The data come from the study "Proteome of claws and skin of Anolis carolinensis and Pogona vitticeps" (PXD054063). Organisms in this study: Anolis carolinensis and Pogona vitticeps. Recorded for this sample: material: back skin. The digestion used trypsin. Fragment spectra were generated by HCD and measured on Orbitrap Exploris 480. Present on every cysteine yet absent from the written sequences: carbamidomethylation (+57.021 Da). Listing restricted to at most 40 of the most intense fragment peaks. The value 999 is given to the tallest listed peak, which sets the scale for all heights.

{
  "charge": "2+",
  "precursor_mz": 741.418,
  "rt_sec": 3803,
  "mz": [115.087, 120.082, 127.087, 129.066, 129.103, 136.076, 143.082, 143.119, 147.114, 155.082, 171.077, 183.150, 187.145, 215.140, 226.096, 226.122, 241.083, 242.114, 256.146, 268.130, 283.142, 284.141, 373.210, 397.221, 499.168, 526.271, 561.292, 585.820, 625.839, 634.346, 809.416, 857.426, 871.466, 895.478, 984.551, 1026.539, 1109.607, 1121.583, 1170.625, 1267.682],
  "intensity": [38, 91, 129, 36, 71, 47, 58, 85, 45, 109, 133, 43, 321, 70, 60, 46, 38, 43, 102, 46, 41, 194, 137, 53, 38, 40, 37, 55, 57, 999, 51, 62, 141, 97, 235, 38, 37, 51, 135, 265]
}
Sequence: TIPWLENRVPEK (90%)
Elemental formula: C68H108N18O19
Cleavages seen: 6 of 11
Interpreted peaks: 147.114 is y1, 373.210 is y3, 871.466 is y7, 984.551 is y8, 1170.625 is y9, 585.820 is y9 2+, 1267.682 is y10, 634.346 is y10 2+, 215.140 is b2, 1109.607 is b9, 129.103 is y1-H2O, 187.145 is a2, 256.146 is int PW-CO, 284.141 is int PW, 526.271 is int PWLE